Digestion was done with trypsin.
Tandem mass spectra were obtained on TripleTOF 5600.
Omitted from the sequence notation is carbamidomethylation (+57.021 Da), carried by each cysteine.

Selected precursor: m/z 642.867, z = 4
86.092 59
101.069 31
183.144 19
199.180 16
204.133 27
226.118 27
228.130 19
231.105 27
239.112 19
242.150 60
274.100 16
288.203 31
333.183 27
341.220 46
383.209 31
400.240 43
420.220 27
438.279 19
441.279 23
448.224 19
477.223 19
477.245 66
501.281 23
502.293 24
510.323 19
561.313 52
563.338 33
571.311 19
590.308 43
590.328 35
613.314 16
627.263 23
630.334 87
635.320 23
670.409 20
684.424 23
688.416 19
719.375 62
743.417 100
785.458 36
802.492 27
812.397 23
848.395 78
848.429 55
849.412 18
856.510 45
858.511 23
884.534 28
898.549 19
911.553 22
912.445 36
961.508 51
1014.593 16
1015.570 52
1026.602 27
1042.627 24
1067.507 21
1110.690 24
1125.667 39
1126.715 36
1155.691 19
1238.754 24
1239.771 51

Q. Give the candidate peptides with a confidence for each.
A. IQVLTDKIDVLLQQIEELGSEGK - 99%

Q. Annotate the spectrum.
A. 743.417 -> y20 3+, 848.395 -> y8, 242.150 -> b2, 341.220 -> b3, 590.308 -> y6, 1125.667 -> b10, 563.338 -> b10 2+, 204.133 -> y2, 333.183 -> y3, 1026.602 -> b9, 1238.754 -> b11, 911.553 -> b8, 477.223 -> y5